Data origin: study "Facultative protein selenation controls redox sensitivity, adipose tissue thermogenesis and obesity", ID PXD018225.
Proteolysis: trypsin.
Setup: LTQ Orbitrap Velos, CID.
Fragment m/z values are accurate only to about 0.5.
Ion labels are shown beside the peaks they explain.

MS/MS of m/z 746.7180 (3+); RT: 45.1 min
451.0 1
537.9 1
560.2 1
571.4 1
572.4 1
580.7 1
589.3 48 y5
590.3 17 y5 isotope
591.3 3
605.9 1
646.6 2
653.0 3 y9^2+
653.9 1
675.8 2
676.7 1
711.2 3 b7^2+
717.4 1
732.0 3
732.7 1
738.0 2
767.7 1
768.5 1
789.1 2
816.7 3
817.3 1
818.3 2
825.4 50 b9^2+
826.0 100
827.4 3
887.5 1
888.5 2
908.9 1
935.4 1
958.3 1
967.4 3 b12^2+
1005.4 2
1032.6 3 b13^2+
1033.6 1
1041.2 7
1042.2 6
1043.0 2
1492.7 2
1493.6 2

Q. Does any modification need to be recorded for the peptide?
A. Yes, it bears a TMT 6/10/11-plex tag on the N-terminus, N-ethylmaleimide on C2 and a TMT 6/10/11-plex tag on K6.

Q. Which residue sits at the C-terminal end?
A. Arginine, i.e. R.

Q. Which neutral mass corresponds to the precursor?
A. Evaluating 3 × (m/z − 1.00728) gives 2237.132 Da.

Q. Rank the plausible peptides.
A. (tmt)-TC(nem)VFEK(tmt)ENDPSVMR
Confidence in the match: 0.99

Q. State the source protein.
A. Acetyl-CoA carboxylase 1 (Acaca, Q5SWU9), residues 741 to 754.